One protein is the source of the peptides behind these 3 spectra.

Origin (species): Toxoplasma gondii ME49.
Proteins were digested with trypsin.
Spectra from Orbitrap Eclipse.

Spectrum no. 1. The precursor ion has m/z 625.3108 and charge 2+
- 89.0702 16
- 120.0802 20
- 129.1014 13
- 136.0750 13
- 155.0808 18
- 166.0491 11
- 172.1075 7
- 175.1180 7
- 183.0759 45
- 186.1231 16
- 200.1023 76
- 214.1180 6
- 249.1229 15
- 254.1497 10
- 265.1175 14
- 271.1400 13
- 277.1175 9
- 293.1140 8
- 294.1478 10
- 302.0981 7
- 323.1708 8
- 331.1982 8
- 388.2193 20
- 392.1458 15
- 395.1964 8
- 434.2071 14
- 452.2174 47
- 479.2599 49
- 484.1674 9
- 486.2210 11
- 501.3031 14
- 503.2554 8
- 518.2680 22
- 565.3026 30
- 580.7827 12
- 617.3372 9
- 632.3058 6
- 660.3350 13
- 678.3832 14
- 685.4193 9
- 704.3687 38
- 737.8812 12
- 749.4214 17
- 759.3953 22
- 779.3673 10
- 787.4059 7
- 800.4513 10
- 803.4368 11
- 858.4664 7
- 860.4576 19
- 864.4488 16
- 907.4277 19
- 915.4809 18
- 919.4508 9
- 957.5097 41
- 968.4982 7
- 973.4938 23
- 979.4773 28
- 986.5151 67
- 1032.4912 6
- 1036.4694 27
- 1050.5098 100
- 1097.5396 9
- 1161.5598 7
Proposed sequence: AQADDALIGTM[+15.9949]K
Estimated probability: 99%
Annotated peaks:
y1-H2O: 129.10
a2: 172.11
b2-NH3: 183.08
b2: 200.10
b3: 271.14
y2-NH3: 277.12
y2: 294.15
internal ADD: 302.10
y3-CH4SO: 331.20
y4-CH4SO: 388.22
y3: 395.20
y4-H2O: 434.21
y4: 452.22
b5-NH3: 484.17
y5-CH4SO: 501.30
y5: 565.30
y11-H2O++: 580.78
y6: 678.38
y7-CH4SO: 685.42
y7: 749.42
y8-CH4SO: 800.45
y8: 864.45
y9-CH4SO: 915.48
y9: 979.48
y10-CH4SO: 986.52
y10-H2O: 1032.49
y10: 1050.51

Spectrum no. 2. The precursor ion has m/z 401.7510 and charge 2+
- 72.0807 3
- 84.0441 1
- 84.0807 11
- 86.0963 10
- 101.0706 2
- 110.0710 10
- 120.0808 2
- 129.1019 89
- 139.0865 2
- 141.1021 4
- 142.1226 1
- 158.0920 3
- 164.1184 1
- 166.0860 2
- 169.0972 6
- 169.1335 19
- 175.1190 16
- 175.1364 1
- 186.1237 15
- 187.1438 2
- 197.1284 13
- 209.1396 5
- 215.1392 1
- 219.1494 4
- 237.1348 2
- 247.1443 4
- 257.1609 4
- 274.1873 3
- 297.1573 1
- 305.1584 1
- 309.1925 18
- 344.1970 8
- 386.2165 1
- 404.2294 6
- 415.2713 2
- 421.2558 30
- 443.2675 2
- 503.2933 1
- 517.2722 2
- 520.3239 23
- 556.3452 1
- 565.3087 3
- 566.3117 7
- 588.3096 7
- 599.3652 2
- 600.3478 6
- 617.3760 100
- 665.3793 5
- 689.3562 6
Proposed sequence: GKPVFVR
Estimated probability: 99%
Annotated peaks:
Imm-V: 72.08
Imm-K-NH3: 84.08
Imm-F: 120.08
y1-NH3: 158.09
b2-NH3: 169.10
internal PV-CO: 169.13
y1: 175.12
b2: 186.12
internal PV: 197.13
internal VF-CO: 219.15
internal VF: 247.14
y2-NH3: 257.16
y2: 274.19
y5++: 309.19
internal PVF: 344.20
y3-NH3: 404.23
y3: 421.26
internal PVFV: 443.27
y4-NH3: 503.29
y4: 520.32
y5-NH3: 600.35
y5: 617.38

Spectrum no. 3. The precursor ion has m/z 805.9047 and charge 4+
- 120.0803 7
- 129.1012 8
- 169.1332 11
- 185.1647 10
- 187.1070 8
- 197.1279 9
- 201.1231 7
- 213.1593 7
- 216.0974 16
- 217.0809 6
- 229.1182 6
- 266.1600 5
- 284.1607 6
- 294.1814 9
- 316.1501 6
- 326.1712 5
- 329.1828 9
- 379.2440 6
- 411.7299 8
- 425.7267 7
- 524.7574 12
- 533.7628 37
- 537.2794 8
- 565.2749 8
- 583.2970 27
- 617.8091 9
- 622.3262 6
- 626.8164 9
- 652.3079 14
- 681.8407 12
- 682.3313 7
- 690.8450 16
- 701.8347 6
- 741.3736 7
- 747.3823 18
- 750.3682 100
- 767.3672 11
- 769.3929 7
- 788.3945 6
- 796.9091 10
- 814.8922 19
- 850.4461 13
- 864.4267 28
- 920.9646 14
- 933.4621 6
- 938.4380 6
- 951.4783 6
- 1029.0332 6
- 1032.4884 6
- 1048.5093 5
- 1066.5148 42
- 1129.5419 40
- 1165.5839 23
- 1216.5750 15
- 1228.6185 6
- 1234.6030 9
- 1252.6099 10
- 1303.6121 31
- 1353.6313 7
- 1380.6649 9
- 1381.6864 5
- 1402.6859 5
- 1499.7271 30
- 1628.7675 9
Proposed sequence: KHLDQEVTDVSQLVEPVSSPHQTEGWFK
Estimated probability: 99%
Annotated peaks:
Imm-F: 120.08
y1-H2O: 129.10
internal PV-CO: 169.13
internal LV-CO: 185.16
internal VS: 187.11
internal PV: 197.13
internal VT: 201.12
internal LV: 213.16
internal SQ: 216.10
internal TD: 217.08
internal LD: 229.12
b2: 266.16
internal PVS: 284.16
y2: 294.18
internal VTD: 316.15
internal VEP: 326.17
internal SQL: 329.18
b3: 379.24
b7++: 425.73
b9-H2O++: 524.76
b9++: 533.76
y4: 537.28
y9++: 565.27
b10++: 583.30
b11-H2O++: 617.81
b5: 622.33
b11++: 626.82
y11++: 652.31
b12-H2O++: 681.84
b12-NH3++: 682.33
b12++: 690.85
y12++: 701.83
y13-H2O++: 741.37
b13++: 747.38
y13++: 750.37
y6: 767.37
b14-NH3++: 788.39
b14++: 796.91
y14++: 814.89
b7: 850.45
y15++: 864.43
y16++: 920.96
b8-H2O: 933.46
b8: 951.48
y8: 1032.49
b9-H2O: 1048.51
b9: 1066.51
y9: 1129.54
b10: 1165.58
y10: 1216.58
b11-H2O: 1234.60
b11: 1252.61
y11: 1303.61
b12: 1380.66
y12: 1402.69
y13: 1499.73
y14: 1628.77

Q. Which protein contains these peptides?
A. Ubiquinol cytochrome c oxidoreductase, putative (TGME49_320220, A0A125YZC1).

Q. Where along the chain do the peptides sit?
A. KHLDQEVTDVSQLVEPVSSPHQTEGWFK (203-230), GKPVFVR (383-389), AQADDALIGTMK (399-410).

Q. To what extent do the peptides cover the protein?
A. 10% (47 of 487 residues).